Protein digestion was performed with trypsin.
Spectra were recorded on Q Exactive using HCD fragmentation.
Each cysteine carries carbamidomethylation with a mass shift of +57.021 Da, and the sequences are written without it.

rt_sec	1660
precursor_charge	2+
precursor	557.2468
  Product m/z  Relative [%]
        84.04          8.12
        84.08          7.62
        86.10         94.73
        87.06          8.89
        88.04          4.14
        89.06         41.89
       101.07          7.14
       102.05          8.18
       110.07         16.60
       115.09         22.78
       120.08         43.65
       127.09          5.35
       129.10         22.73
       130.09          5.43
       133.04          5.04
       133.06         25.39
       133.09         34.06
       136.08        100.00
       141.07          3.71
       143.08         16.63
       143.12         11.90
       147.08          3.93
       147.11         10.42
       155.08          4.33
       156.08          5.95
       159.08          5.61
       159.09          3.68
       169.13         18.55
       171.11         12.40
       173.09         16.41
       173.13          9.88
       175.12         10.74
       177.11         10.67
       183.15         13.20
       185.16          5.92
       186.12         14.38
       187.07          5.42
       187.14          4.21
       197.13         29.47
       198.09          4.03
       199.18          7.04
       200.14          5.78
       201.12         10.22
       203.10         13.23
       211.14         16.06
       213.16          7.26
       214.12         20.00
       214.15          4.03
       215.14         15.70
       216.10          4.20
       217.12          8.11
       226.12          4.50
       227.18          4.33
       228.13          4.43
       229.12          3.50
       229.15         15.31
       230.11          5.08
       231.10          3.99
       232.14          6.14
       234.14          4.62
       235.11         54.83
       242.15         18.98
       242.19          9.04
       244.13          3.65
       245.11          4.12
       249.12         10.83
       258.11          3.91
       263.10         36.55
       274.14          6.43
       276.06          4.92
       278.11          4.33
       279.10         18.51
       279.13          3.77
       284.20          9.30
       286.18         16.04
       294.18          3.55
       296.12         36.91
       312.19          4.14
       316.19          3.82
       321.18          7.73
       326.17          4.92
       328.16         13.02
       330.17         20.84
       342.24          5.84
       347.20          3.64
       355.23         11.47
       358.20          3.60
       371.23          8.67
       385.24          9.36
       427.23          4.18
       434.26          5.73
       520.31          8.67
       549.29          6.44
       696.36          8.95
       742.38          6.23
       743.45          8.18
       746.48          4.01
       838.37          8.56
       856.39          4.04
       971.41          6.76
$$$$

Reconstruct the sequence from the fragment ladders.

The precursor, m/z 557.2468 with charge state 2+, has neutral mass 1112.479 Da.

For the y series, read from the C-terminus and start from water plus a proton (19.018):
y1 147.11: +128.09 = K
y2 234.14: +87.03 = S
y3 321.18: +87.04 = S
y4 434.26: +113.08 = L/I
y5 549.29: +115.03 = D
y6 696.36: +147.07 = F
y7 856.39: +160.03 = C(+57.02)
y8 971.41: +115.02 = D
Between the last y ion and the whole peptide (MH+): 142.08 = tentatively A + A

The b ladder begins at 1.007 (a proton) and is read from the N-terminus:
b2 143.08: +142.07 = tentatively A + A
b3 258.11: +115.03 = D

From these steps alone: {142.07}DCFDLSSK. L = Leu or Ile.

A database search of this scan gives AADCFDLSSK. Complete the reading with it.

- AA: calculated 142.074, observed 142.07
Peptide mass: 1112.481 Da (calculated).

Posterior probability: 99%
Fragment matches: 84.08 [imm K-NH3], 86.10 [imm L/I], 88.04 [imm D], 115.09 [a2], 120.08 [imm F], 129.10 [y1-H2O], 130.09 [y1-NH3], 133.04 [imm C(cam)], 143.08 [b2], 147.11 [y1], 217.12 [y2-NH3], 230.11 [a3], 234.14 [y2], 258.11 [b3], 321.18 [y3], 434.26 [y4], 549.29 [y5], 696.36 [y6], 856.39 [y7], 971.41 [y8]